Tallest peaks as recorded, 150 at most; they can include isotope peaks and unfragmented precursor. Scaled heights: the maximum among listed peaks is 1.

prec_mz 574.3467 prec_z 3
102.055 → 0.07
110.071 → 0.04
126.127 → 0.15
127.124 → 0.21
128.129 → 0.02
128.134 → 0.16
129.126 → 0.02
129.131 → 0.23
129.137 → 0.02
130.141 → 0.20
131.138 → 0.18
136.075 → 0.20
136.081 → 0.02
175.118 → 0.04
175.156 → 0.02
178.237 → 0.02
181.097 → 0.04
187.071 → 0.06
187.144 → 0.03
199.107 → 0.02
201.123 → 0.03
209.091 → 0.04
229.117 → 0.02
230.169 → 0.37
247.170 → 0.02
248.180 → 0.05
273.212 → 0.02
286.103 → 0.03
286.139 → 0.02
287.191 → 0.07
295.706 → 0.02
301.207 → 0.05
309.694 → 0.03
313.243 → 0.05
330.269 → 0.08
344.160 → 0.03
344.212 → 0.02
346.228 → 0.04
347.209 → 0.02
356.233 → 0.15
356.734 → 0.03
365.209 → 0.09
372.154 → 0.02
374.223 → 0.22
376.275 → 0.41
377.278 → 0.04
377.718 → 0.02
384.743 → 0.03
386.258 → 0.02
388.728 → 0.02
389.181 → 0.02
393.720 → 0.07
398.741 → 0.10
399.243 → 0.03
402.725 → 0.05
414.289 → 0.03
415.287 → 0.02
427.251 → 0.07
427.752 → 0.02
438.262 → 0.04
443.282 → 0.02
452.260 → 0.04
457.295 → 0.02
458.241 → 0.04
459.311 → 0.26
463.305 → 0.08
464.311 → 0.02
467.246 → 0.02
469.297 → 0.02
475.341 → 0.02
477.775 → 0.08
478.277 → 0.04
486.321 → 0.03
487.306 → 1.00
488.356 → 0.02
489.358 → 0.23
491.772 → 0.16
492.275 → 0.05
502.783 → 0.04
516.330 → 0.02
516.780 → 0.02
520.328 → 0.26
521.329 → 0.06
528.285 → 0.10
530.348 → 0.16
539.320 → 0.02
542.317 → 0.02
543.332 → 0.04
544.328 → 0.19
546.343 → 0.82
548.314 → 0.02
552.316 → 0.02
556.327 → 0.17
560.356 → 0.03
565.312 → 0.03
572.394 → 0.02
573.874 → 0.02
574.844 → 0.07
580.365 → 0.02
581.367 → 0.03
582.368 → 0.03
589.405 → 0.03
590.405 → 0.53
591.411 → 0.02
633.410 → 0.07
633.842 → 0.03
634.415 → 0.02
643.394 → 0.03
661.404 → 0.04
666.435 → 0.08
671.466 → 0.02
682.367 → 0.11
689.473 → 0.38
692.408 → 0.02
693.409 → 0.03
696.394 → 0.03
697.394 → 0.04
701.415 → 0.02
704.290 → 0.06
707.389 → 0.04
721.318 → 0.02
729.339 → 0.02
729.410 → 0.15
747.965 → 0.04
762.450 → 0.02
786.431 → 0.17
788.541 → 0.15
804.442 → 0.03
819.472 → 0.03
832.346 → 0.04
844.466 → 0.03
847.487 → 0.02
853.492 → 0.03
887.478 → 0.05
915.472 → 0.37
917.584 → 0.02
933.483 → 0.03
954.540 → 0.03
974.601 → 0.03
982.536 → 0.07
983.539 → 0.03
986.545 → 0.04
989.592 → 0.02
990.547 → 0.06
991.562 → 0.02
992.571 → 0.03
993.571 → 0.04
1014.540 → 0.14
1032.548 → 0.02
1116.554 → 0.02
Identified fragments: a1 = 102.055; tag reporter = 126.127; tag reporter = 127.124; tag reporter = 128.129; tag reporter = 128.134; tag reporter = 129.126; tag reporter = 129.131; tag reporter = 129.137; tag reporter = 130.141; tag reporter = 131.138; imm Y = 136.075; a2 = 199.107; b2-H2O = 209.091; whole tag = 230.169; internal GEV = 286.139; y3-NH3²⁺ = 287.191; y3²⁺ = 295.706; b4-H2O²⁺ = 365.209; b3-H2O = 372.154; y1 = 376.275; y1 13C = 377.278; y5-NH3²⁺ = 386.258; b5-H2O²⁺ = 393.720; b5²⁺ = 402.725; b6-H2O²⁺ = 458.241; b6²⁺ = 467.246; y2 = 489.358; b7²⁺ = 516.780; internal K(tmt)GE = 544.328; y3-H2O = 572.394; y3 = 590.405; y3 13C = 591.411; internal K(tmt)GEV = 643.394; y8²⁺ = 666.435; y4-H2O = 671.466; y4 = 689.473; internal YK(tmt)GE = 707.389; b4-H2O = 729.410; y9²⁺ = 747.965; b5-H2O = 786.431; y5 = 788.541; b5 = 804.442; b6-H2O = 915.472; y6 = 917.584; b6 = 933.483; y7 = 974.601; b7-H2O = 1014.540; b7 = 1032.548
ID: EPYK(tmt)GEVVTLK(tmt)
Confidence: 0.99
Monoisotopic mass: 1720.0177 Da
Error: +0.4 ppm
Explained intensity: 46%
Backbone bonds with an ion: 9 of 10
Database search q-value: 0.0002
Species: Felis catus
Measured neutral mass: 1720.018 Da
Order not shown by the fragments: E1-P2

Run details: Sampled organism(s): Felis catus. Digestion was done with trypsin. Data were collected on Orbitrap Fusion Lumos.